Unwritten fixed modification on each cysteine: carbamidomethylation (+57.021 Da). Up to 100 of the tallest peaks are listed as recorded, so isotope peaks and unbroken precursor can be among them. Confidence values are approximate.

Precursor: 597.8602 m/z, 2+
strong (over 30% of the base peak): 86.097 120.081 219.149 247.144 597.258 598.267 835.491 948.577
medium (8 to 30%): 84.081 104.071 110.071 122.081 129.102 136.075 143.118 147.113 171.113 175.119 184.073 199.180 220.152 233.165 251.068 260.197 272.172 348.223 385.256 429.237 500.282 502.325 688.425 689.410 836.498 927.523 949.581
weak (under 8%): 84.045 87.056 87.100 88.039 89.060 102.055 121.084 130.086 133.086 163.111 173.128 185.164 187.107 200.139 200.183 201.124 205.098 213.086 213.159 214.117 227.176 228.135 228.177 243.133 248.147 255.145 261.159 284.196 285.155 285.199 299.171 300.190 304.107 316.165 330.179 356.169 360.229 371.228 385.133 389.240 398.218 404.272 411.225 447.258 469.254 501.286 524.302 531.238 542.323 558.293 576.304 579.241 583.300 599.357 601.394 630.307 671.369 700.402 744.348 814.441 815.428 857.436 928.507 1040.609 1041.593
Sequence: FVIFSVLEIK
How sure: confident, 99%
Mods: none
Calculated mass: 1193.7060 Da
Intensity explained: 56%
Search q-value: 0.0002
Neutral mass: 1193.706 Da
Fragment matches:
219.149 → a_2
120.081 → immonium F
86.097 → immonium L/I
247.144 → b_2
948.577 → y_8
835.491 → y_7
688.425 → y_6
949.581 → y_8 iso1
129.102 → y_1-18
836.498 → y_7 iso1
260.197 → y_2
233.165 → int. IF-28
429.237 → int. SVLE
502.325 → y_4
220.152 → a_2 iso1
84.081 → immonium K-17
147.113 → y_1
243.133 → int. LE
389.240 → y_3
121.084 → immonium F iso1
248.147 → b_2 iso1
261.159 → int. IF
371.228 → y_3-18
601.394 → y_5
185.164 → int. VI-28
360.229 → b_3
102.055 → immonium E
447.258 → int. VIFS
130.086 → y_1-17
213.159 → int. VI
300.190 → int. SVL
84.045 → immonium E-18
187.107 → int. SV
87.100 → immonium L/I iso1

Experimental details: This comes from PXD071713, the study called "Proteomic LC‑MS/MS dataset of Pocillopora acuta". The sample was sourced from Pocillopora acuta. Sample details: material: whole larvae (pool of 10); time: stage 4 settler. Proteins were subjected to digestion with trypsin. Peptides were fragmented with HCD and the spectra were recorded on Q Exactive HF.